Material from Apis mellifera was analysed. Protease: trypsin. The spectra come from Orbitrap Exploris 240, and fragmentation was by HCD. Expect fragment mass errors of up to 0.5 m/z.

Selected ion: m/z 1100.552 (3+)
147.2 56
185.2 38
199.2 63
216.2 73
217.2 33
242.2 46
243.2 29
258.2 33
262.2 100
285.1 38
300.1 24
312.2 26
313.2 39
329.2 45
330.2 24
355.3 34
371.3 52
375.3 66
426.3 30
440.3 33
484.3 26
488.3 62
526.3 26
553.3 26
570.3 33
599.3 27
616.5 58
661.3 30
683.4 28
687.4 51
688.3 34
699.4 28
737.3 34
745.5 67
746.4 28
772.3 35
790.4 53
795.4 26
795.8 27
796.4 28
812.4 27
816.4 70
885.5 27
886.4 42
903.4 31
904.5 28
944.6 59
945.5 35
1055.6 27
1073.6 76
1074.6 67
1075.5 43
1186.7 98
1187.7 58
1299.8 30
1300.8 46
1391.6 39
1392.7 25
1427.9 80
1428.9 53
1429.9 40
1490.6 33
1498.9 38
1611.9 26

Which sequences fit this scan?
SQSQDDEIGDGTTGVVVLAGALLEQAEQLLDK, 99%

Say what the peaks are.
147.2 = y(1) | 199.2 = b(2)-NH3 | 216.2 = b(2) | 262.2 = y(2) | 285.1 = b(3)-H2O | 375.3 = y(3) | 488.3 = y(4) | 599.3 = y(5)-NH3 | 616.5 = y(5) | 661.3 = b(6) | 745.5 = y(6) | 746.4 = y(6) iso1 | 790.4 = b(7) | 795.8 = b(16)++ | 816.4 = y(7) | 885.5 = b(8)-H2O | 886.4 = b(8)-NH3 | 903.4 = b(8) | 944.6 = y(8) | 945.5 = y(8) iso1 | 1055.6 = y(9)-H2O | 1073.6 = y(9) | 1186.7 = y(10) | 1187.7 = y(10) iso1 | 1299.8 = y(11) | 1391.6 = b(14) | 1392.7 = b(14) iso1 | 1427.9 = y(13) | 1428.9 = y(13) iso1 | 1490.6 = b(15) | 1498.9 = y(14) | 1611.9 = y(15)

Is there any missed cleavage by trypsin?
Zero missed sites.